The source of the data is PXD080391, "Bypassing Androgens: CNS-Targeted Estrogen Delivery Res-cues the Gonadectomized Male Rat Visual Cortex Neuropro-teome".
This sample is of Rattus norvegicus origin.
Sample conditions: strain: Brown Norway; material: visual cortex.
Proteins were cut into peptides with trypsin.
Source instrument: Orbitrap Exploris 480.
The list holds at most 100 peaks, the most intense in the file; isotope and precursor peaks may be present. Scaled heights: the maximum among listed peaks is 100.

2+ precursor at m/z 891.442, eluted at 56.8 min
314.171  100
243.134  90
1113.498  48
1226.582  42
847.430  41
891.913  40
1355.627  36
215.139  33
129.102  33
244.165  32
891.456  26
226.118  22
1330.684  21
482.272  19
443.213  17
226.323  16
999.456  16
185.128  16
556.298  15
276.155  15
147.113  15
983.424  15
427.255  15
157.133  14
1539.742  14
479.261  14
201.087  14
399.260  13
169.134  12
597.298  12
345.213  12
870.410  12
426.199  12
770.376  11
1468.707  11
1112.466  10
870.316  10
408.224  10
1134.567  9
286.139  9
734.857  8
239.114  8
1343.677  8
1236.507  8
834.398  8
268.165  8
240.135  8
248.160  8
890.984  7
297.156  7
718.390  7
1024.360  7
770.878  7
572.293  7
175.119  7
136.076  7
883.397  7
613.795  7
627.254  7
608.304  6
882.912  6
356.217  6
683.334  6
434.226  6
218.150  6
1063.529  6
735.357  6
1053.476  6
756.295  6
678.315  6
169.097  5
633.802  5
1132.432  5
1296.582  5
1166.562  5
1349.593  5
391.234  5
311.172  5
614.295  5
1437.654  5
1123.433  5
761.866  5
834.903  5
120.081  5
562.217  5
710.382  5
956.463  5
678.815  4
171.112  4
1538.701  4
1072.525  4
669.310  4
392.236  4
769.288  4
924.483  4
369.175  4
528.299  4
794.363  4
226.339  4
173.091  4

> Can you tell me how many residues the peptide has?
15 amino acid residues.

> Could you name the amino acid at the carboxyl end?
It is lysine (K).

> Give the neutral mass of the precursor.
Mass (neutral) 1780.869 Da, computed as (m/z − 1.00728) × 2.

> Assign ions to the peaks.
129.102,y(1)-H2O
147.113,y(1)
157.133,internal-AL-CO
173.091,internal-EA-CO
185.128,internal-AL
201.087,internal-EA
215.139,a(2)
239.114,internal-HT
243.134,b(2)
244.165,y(2)
314.171,b(3)
345.213,y(3)
356.217,internal-LEL
399.260,a(4)
427.255,b(4)
443.213,internal-EALE
482.272,y(4)
528.299,a(5)
556.298,b(5)
597.298,y(5)
613.795,y(10)++
614.295,y(10)++ 13C
669.310,y(11)-H2O++
678.315,y(11)++
678.815,y(11)++ 13C
710.382,y(6)
734.857,y(12)++
735.357,y(12)++ 13C
761.866,y(13)-NH3++
770.376,y(13)++
770.878,y(13)++ 13C
870.410,y(7)
999.456,y(8)
1113.498,y(9)
1226.582,y(10)
1355.627,y(11)
1437.654,b(12)
1468.707,y(12)
1538.701,b(13)
1539.742,y(13)

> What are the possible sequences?
1. LEALELNEC[+57.0215]IDHTPK	99%
Probably co-isolated: APAPAAPAAEPQAEAPVASSEQSVAVKE, charge 3, m/z 891.78; its peaks: b(2) 169.097, b(3) 240.135, y(2) 276.155, b(5) 408.224, b(6) 479.261, b(9) 718.390, b(10) 847.430, y(10) 1063.529, y(11) 1134.567, y(13) 1330.684